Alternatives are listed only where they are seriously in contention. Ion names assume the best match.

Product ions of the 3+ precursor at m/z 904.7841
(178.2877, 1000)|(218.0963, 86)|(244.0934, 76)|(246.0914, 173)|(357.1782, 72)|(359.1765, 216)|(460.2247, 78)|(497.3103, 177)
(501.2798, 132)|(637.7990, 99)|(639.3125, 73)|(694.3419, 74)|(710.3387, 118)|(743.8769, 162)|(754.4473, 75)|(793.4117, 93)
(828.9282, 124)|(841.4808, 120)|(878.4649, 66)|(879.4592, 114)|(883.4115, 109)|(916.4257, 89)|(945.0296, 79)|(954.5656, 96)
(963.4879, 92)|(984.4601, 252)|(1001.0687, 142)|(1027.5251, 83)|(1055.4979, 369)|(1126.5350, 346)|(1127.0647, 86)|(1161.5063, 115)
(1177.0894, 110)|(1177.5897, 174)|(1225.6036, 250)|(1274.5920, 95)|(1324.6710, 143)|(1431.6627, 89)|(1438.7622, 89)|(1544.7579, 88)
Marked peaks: -
Best match: no peptide assigned
Measured neutral mass: 2711.330 Da

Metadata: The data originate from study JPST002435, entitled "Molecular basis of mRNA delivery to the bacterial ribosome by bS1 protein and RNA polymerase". The sample was prepared from Escherichia coli. Conditions of this sample: fraction: peptide SEC fraction 6. Protease for the digest: trypsin. The spectra come from Orbitrap Fusion Lumos, and fragmentation was by HCD.